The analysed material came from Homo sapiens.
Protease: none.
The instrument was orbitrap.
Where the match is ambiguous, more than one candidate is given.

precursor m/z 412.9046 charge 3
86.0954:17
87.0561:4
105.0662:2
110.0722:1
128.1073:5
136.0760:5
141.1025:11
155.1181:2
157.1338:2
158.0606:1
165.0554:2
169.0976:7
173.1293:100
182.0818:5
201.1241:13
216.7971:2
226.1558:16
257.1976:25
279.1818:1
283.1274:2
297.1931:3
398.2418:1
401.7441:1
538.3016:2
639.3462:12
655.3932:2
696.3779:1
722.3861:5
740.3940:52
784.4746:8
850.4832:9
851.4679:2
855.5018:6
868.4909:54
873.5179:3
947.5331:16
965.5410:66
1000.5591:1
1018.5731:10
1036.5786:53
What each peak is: 173.1293 a(2) | 965.5410 y(8) | 868.4909 y(7) | 1036.5786 y(9) | 740.3940 y(6) | 86.0954 imm. L/I | 226.1558 internal PK | 947.5331 y(8)-H2O | 201.1241 b(2) | 639.3462 y(5) | 141.1025 internal AP-CO | 1018.5731 y(9)-H2O | 850.4832 y(7)-H2O | 169.0976 internal AP | 855.5018 b(8) | 722.3861 y(6)-H2O | 136.0760 imm. Y | 182.0818 y(1) | 297.1931 internal APK | 283.1274 y(2) | 851.4679 y(7)-NH3 | 538.3016 y(4) | 398.2418 internal APKT
Best hit: SIAPKTTRVTY
Conf.: 0.99
Lower-ranked matches: none close
PTMs: none
Backbone bonds with an ion: 9 of 10
Protein match: Dolichyl-diphosphooligosaccharide--protein glycosyltransferase subunit 2 (RPN2, P04844)
Location: 388-398
Organism: Homo sapiens
Neutral mass: 1235.692 Da
Residues the ladder does not order: S1-I2